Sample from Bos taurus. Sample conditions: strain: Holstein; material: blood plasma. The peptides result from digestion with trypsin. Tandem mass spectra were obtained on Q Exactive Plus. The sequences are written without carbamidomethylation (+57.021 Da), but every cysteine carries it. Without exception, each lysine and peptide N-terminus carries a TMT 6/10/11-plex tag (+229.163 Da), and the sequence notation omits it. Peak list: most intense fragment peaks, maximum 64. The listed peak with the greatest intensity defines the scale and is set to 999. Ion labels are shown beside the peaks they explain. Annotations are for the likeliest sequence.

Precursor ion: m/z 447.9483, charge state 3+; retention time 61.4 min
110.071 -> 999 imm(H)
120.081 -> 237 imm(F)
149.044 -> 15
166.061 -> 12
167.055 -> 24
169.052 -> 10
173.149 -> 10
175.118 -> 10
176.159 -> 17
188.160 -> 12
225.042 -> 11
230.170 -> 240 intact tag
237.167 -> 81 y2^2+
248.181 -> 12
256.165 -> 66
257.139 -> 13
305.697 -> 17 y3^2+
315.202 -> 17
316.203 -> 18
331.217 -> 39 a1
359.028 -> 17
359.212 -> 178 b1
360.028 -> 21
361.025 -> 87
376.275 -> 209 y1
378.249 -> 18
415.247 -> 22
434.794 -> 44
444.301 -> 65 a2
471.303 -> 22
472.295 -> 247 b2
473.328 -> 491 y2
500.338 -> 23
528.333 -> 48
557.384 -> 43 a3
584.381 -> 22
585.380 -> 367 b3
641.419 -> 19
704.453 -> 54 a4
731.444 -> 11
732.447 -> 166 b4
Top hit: EILFHPK (99%)
Mods: only the fixed ones
Molecular formula: C59[13C]8H106N12[15N]2O14
Theoretical neutral mass: 1340.8222 Da
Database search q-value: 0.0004
Source protein: Complement factor B (CFB, P81187)
Protein positions: 552-558
Neutral mass: 1340.823 Da
Order taken from the database: none